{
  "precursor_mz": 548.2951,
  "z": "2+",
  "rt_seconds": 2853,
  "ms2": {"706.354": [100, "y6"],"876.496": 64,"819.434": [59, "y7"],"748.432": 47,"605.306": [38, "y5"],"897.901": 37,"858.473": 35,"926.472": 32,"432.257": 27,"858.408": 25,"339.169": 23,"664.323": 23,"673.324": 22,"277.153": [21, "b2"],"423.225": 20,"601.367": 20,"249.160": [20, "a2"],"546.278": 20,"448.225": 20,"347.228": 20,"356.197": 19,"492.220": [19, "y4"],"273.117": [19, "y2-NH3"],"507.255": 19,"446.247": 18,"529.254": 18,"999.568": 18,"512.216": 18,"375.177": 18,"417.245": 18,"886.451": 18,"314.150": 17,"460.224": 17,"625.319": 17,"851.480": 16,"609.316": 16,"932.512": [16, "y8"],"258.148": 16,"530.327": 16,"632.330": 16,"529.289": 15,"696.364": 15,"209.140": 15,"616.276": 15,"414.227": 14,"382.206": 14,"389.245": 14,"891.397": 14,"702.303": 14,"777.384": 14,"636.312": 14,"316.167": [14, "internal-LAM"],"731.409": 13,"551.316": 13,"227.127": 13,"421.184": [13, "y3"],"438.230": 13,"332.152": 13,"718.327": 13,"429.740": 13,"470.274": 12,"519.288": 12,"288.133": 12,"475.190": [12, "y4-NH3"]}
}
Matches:
#1 YLITLAMDR | very strong
PTMs: none
Elemental formula: C49H82N12O14S
Error: -3.4 ppm
Backbone bonds with an ion: 6 of 8
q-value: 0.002
Precursor neutral mass: 1094.576 Da

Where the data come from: This sample is of Arabidopsis thaliana origin. Recorded for this sample: extract: IgG bead affinity purification, in-gel tryptic digest. Proteins were digested with trypsin. Note that the instrument was maXis.